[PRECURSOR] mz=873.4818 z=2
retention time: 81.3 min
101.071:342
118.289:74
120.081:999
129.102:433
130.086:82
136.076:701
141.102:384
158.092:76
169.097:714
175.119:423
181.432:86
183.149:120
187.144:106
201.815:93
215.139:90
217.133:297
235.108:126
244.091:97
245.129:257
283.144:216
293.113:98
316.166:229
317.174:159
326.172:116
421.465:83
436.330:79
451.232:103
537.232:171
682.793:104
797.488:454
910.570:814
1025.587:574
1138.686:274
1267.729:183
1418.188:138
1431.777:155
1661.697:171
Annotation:
120.081  F immonium
136.076  Y immonium
141.102  a2
158.092  y1-NH3
169.097  b2
175.119  y1
217.133  internal PF-CO
245.129  internal PF
293.113  internal YE
316.166  b3
326.172  internal DLP
537.232  internal PFYE
797.488  y7
910.570  y8
1138.686  y10
1267.729  y11
Potential peptides:
  APFYEIDLPEVIALR | 99%
Mods: none
Formula: C83H128N18O23
Precursor mass error: +5.2 ppm
Observed mass: 1744.949 Da

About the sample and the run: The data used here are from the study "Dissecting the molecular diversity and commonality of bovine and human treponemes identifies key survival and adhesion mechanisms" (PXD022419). Experimental condition: material: cell pellet. Proteolytic enzyme: trypsin. Tandem mass spectra were obtained on Q Exactive.